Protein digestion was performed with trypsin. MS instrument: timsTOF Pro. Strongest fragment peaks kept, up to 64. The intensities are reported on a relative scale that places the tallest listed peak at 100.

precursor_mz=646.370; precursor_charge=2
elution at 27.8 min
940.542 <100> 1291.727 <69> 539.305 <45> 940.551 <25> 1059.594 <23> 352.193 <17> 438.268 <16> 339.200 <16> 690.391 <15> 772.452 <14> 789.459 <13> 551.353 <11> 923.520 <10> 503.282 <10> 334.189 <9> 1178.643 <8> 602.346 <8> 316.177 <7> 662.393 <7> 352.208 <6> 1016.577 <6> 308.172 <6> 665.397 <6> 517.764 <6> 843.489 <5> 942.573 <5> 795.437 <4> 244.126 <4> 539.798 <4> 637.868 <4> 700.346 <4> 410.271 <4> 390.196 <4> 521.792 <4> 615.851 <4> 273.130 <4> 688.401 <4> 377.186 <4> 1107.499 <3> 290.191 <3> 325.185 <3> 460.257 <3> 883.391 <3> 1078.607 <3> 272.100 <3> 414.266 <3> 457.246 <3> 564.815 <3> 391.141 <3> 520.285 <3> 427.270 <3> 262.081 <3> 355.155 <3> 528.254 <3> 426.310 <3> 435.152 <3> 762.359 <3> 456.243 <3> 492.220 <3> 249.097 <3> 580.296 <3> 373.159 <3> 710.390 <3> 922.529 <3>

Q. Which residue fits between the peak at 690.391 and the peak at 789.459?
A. The observed gap, 99.068, agrees with the residue mass of valine (V), 99.068.

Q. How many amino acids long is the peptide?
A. 12 residues long.

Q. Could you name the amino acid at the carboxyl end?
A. K = lysine.

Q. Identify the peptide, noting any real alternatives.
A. LTHPAAVVLNEK, 0.99

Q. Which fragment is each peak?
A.
  390.196 y3
  503.282 y4
  602.346 y5
  772.452 y7
  843.489 y8
  940.542 y9
  539.305 y10++
  1178.643 y11
  352.193 b3
  520.285 b5
  690.391 b7
  789.459 b8
  1016.577 b10
  922.529 y9-H2O
  923.520 y9-NH3
  1059.594 y10-H2O
  334.189 b3-H2O
  662.393 a7
  1291.727 p
  339.200 internal PAAV
  438.268 internal PAAVV
  456.243 internal VLNE
  551.353 internal PAAVVL

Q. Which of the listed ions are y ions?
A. y3, y4, y5, y7, y8, y9, y10 and y11.

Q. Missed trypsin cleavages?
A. Missed cleavages: none.

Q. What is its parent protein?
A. Cholesteryl ester transfer protein (cetp, A0A6P6RDF8, Carassius auratus), residues 36 to 47.

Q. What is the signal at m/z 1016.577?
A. The peak at m/z 1016.577 is b10: the first 10 residues (LTHPAAVVLN), charge 1+.